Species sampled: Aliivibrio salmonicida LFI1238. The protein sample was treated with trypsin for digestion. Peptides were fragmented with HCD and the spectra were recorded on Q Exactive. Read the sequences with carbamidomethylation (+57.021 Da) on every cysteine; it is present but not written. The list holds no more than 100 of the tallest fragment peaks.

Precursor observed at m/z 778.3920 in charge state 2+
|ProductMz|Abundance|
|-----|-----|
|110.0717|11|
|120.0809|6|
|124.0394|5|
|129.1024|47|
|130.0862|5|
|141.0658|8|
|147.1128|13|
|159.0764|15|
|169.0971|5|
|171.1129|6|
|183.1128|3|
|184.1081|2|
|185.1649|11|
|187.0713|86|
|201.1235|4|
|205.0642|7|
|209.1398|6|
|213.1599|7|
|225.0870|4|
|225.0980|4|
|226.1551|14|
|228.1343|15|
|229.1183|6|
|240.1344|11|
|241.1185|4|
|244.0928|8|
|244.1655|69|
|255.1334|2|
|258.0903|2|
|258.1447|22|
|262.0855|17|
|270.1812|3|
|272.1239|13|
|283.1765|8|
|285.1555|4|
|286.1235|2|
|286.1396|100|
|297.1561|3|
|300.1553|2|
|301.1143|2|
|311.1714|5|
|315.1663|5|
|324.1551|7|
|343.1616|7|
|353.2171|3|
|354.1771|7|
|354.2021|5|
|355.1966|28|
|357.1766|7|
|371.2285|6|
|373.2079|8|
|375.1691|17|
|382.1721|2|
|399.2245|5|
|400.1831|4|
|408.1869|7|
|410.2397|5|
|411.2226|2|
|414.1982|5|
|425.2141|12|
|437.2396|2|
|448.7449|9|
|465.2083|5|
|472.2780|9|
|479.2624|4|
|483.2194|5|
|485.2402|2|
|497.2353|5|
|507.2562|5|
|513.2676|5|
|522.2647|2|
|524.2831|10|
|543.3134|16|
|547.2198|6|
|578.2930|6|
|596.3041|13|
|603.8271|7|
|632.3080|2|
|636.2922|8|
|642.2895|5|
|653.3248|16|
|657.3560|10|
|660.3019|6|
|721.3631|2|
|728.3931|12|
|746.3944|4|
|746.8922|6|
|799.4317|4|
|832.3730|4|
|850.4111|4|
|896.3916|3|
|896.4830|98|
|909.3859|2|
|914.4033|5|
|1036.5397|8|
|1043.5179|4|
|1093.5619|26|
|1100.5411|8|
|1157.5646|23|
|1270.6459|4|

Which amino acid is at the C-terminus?
Lysine, symbol K.

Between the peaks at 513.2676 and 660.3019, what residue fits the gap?
With a residue mass of 147.0354, methionine (M) with oxidation matches the gap of 147.0343.

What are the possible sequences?
GEVLGGM(+15.99)PAANAVEPK [99%]

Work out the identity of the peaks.
129.1024 is y1-H2O; 130.0862 is y1-NH3; 147.1128 is y1; 159.0764 is a2; 169.0971 is internal-PA; 171.1129 is internal-LG; 185.1649 is internal-VL-CO; 187.0713 is b2; 201.1235 is internal-EV-CO; 205.0642 is internal-GM(+15.99); 213.1599 is internal-VL; 226.1551 is y2-H2O; 228.1343 is internal-LGG; 229.1183 is internal-EV; 240.1344 is internal-PAA; 244.1655 is y2; 258.1447 is a3; 262.0855 is internal-GGM(+15.99); 270.1812 is internal-VLG; 285.1555 is internal-NAV; 286.1396 is b3; 300.1553 is internal-AVE; 354.1771 is internal-PAAN; 355.1966 is y3-H2O; 371.2285 is a4; 373.2079 is y3; 375.1691 is internal-LGGM(+15.99); 399.2245 is b4; 414.1982 is internal-NAVE; 425.2141 is internal-PAANA; 448.7449 is y9²⁺; 472.2780 is y4; 513.2676 is b6; 522.2647 is y10²⁺; 524.2831 is internal-PAANAV; 543.3134 is y5; 596.3041 is b7-CH4SO; 632.3080 is a7; 642.2895 is b7-H2O; 657.3560 is y6; 660.3019 is b7; 728.3931 is y7; 746.3944 is precursor-CH4SO²⁺; 746.8922 is precursor-CH4SO²⁺+i; 799.4317 is y8; 896.4830 is y9; 1036.5397 is y11-CH4SO; 1043.5179 is y10; 1093.5619 is y12-CH4SO; 1100.5411 is y11; 1157.5646 is y12; 1270.6459 is y13

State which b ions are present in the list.
b2, b3, b4, b6 and b7.

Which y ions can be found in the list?
y1, y2, y3, y4, y5, y6, y7, y8, y9, y10, y11, y12 and y13.